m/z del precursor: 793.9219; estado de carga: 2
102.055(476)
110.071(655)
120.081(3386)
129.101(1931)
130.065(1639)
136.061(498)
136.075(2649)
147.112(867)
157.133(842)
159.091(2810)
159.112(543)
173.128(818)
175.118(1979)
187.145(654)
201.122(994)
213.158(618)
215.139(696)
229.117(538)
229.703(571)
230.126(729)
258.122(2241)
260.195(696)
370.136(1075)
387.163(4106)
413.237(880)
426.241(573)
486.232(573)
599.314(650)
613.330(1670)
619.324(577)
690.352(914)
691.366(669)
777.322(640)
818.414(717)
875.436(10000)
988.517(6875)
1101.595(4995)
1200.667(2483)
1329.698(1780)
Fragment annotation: y1 = 175.118, y5 = 619.324, y6 = 690.352, y7 = 818.414, y8 = 875.436, y9 = 988.517, y10 = 1101.595, y11 = 1200.667, y12 = 1329.698, b2 = 258.122, b3 = 387.163, b4 = 486.232, b5 = 599.314, a2 = 230.126, EV-CO internal = 201.122, VL internal = 213.158, EV internal = 229.117, AEVL internal = 413.237, Imm-E = 102.055, Imm-W = 159.091
Shortlist: {"WAEVLLGQAMLAER": "99%"}
Molecular formula: C71H115N19O20S
Cleavages seen: 9 of 13
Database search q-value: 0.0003
Protein: Chaperone protein HtpG (htpG, P22359)
Location: 601-614
Organism: Vibrio cholerae
Residues the ladder does not order: W1-A2, M10-E13

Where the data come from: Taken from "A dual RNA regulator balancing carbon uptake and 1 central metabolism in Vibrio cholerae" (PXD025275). The sample material stems from Vibrio cholerae O1 biovar El Tor str. N16961. Conditions of this sample: material: cell lysate immunoprecipitate; genotype: wild type with empty vector control; treatment: anti-FLAG pull-down; medium: LB; time: mid-log phase. Proteins were cut into peptides with trypsin. Fragment spectra were generated by HCD and measured on Q Exactive Plus.